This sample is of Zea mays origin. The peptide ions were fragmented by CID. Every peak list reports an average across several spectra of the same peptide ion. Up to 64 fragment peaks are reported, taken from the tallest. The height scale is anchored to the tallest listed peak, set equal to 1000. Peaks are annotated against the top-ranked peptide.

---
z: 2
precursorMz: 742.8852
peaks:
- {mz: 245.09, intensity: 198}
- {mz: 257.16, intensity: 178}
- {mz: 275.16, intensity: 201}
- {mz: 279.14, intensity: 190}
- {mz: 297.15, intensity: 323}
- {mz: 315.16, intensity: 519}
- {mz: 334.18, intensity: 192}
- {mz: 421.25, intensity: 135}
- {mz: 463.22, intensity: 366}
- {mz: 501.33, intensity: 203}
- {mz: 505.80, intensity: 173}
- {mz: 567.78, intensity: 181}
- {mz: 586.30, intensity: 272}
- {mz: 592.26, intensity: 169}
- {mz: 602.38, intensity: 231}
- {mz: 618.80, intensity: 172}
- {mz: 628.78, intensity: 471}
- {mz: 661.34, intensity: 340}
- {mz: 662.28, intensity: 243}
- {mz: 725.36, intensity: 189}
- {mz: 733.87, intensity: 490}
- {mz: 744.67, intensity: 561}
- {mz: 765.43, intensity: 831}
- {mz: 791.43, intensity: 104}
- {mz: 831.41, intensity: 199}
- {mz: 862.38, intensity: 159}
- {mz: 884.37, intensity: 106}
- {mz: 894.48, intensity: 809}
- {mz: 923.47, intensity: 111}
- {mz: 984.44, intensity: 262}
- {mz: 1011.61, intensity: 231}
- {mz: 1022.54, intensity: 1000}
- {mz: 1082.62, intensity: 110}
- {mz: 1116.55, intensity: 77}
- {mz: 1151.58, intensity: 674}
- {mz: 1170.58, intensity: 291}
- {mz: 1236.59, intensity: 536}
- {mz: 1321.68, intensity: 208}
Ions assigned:
ion	m/z
y2 +QK	275.16
y4 +LL	501.33
y5 +T	602.38
y6 +Y	765.43
y7 +E	894.48
y8 +Q	1022.54
y9 +E	1151.58
y11 +GI	1321.68
y11^2+	661.34
b3 +YGI	334.18
b4 +E	463.22
b8	984.44
y2-H2O	257.16
y9-NH3^2+	567.78
precursor-H2O^2+	733.87
Peptide call: YGIEQEYTLLQK
P(correct): 99%
Other contenders: nothing close
Formula: C68H105N15O22
Matched intensity: 53%
Backbone bonds with an ion: 8 of 11
Order not shown by the fragments: G2-I3, Q11-K12